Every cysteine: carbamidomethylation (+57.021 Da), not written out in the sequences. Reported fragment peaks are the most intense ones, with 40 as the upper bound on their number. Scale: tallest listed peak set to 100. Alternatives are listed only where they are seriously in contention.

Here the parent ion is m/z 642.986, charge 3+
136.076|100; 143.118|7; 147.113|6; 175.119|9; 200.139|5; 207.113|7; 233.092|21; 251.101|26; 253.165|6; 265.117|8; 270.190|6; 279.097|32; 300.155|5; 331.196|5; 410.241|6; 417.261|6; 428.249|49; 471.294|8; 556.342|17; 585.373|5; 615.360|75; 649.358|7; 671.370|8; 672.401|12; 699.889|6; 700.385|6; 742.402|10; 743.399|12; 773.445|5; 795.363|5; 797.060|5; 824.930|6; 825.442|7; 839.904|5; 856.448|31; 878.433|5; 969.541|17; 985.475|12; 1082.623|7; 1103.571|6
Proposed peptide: YDYSTTNLLNADKPPSK (confidence 99%)
PTMs: none | Molecular formula: C85H131N21O30 | Bonds covered: 13 of 16 | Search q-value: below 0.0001 | Species: Bacillus atrophaeus | Measured neutral mass: 1925.936 Da | Order not fixed by the main ion series: Y1-D2, T6-N7, P15-S16
Peaks accounted for: 136.076 (imm(Y)) | 428.249 (y4) | 279.097 (b2) | 856.448 (y8) | 251.101 (a2) | 969.541 (y9) | 556.342 (y5) | 743.399 (y14^2) | 742.402 (y7) | 671.370 (y6) | 1082.623 (y10) | 649.358 (y12^2) | 147.113 (y1) | 410.241 (y4-18) | 700.385 (y13^2 iso1) | 824.930 (y15^2) | 699.889 (y13^2) | 331.196 (y3)

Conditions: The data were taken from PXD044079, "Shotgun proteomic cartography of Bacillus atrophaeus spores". In terms of species, the sample is from Bacillus atrophaeus ATCC 9372. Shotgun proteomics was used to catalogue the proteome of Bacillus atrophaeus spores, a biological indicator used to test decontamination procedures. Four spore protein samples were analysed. The sample: strain: ATCC 9372; material: spores; extract: SDS-PAGE single band, trypsin digest. Proteins were proteolysed with trypsin. Spectra from Q Exactive HF.